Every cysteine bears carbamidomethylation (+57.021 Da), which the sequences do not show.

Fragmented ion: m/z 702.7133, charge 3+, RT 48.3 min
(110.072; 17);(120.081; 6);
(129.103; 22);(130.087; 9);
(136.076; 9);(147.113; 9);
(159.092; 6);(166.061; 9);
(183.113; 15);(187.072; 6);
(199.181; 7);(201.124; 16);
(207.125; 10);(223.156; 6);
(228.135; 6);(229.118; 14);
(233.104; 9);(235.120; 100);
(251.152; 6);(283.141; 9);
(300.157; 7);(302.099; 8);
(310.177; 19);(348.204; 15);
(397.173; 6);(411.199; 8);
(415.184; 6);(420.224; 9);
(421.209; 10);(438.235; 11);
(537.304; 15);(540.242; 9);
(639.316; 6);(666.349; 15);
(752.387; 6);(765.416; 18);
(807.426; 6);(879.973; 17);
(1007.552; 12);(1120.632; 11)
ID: PHIPANQEVLNKVEVQYK (0.90)
Modifications: none; Molecular formula: C95H152N26O28; Theoretical neutral mass: 2105.1269 Da; Precursor mass error: -4.2 ppm; Explained intensity: 79%; Bond coverage: 10 of 17; Protein match: Adenylosuccinate synthetase isozyme 2 (ADSS2, P30520); Taxon: Homo sapiens; Stretches of unproven order: P1-H2, P4-V9, N11-K12
Identified fragments:
  110.072 H immonium
  129.103 y1-H2O
  130.087 y1-NH3
  136.076 Y immonium
  147.113 y1
  201.124 internal EV-CO
  207.125 a2
  223.156 internal HI-CO
  228.135 internal LN
  229.118 internal EV
  235.120 b2
  251.152 internal HI
  283.141 internal PAN
  310.177 y2
  348.204 b3
  411.199 internal PANQ
  420.224 y3-H2O
  421.209 y3-NH3
  438.235 y3
  537.304 y4
  540.242 internal PANQE
  666.349 y5
  765.416 y6
  879.973 y15++
  1007.552 y8
  1120.632 y9

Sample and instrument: The analysed material came from Homo sapiens. Ion dissociation was performed by HCD.